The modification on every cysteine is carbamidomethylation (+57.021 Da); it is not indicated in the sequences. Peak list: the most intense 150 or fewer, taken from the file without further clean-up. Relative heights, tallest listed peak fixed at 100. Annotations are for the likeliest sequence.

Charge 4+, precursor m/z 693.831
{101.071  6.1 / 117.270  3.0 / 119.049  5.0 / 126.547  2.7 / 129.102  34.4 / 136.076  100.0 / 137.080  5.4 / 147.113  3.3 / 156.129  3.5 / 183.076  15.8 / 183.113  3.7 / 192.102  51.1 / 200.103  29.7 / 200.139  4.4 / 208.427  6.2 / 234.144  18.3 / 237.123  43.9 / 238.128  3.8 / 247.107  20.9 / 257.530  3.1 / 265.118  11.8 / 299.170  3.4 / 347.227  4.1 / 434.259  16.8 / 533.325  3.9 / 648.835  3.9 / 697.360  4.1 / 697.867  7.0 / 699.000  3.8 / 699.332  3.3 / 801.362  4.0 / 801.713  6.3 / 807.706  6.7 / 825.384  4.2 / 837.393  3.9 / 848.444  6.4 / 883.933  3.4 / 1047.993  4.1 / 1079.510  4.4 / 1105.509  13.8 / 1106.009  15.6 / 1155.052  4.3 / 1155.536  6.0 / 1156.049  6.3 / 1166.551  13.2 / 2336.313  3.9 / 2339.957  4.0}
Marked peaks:
147.113,y1 +K
234.144,y2 +S
347.227,y3 +L
434.259,y4 +S
533.325,y5 +V
848.444,y7 +EW
1079.510,y9 +CA
1166.551,y10 +S
697.360,y12^2 +VK
1047.993,y18^2
699.000,y18^3
1105.509,y19^2 +D
1155.052,y20^2 +V
265.118,b2 +YT
129.102,y1-H2O
247.107,b2-H2O
237.123,a2
200.103,internal-AQ
299.170,internal-AQV
101.071,immonium Q
136.076,immonium Y
137.080,immonium Y M+1
238.128,a2 M+1
699.332,y18^3 M+1
1106.009,y19^2 M+1
Assignment: YTAQVDAEEKEDVKSCAEWVSLSK
Probability: 99%
PTMs: only the fixed ones; Elemental formula: C119H186N30O44S; Theoretical neutral mass: 2771.2960 Da; Explained intensity: 71%; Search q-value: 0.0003; From protein: ATP synthase peripheral stalk subunit d, mitochondrial (ATP5PD, O75947); Residues: 86-109; Taxon: Homo sapiens; Neutral mass: 2771.295 Da; Stretches of unproven order: Y1-T2, A3-Q4, A7-D12, V13-K14, C16-A17, E18-W19

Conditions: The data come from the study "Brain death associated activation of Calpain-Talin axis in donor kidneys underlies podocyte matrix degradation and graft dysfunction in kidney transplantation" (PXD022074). In terms of species, the sample is from Homo sapiens. Sample details: run type: fraction series; material: kidney cortex biopsy, pooled; fraction: gel slice 20. Protease for the digest: trypsin. Instrument: Q Exactive HF.